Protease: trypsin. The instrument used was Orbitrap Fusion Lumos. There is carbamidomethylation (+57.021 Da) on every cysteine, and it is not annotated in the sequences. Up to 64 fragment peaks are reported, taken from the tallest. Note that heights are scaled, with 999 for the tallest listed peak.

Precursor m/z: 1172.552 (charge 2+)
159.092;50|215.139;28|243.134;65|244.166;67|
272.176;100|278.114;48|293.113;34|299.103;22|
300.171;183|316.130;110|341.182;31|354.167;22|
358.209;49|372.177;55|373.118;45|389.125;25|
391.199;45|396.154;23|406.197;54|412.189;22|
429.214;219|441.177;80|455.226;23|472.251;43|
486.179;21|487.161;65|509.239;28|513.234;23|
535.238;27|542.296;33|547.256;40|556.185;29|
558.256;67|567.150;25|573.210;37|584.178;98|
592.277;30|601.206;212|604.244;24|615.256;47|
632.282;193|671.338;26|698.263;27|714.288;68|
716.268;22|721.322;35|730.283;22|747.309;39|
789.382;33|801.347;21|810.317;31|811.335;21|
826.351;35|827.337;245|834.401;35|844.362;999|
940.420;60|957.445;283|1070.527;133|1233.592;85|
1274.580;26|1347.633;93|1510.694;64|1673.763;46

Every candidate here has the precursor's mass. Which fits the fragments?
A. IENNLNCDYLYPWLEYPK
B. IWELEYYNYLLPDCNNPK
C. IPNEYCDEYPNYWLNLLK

B, which is IWELEYYNYLLPDCNNPK.

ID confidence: firm, 99%
Peak identities:
Imm-W	159.092
internal-EL-CO	215.139
internal-EL	243.134
y2	244.166
a2	272.176
internal-YN	278.114
internal-EY	293.113
b2	300.171
internal-WE	316.130
y3-NH3	341.182
internal-ELE-H2O	354.167
y3	358.209
internal-ELE	372.177
internal-PDC	373.118
internal-CNN	389.125
internal-NYL	391.199
internal-LEY	406.197
b3	429.214
internal-YYN	441.177
y4-NH3	455.226
y4	472.251
internal-CNNP	486.179
internal-PDCN	487.161
internal-ELEY	535.238
b4	542.296
internal-WELE	558.256
internal-PDCNN	601.206
internal-YYNY	604.244
y5-NH3	615.256
y5	632.282
b5	671.338
y6-NH3	730.283
y6	747.309
y7-H2O	826.351
y7-NH3	827.337
b6	834.401
y7	844.362
y8-NH3	940.420
y8	957.445
y9	1070.527
y10	1233.592
b9	1274.580
y11	1347.633
y12	1510.694
y13	1673.763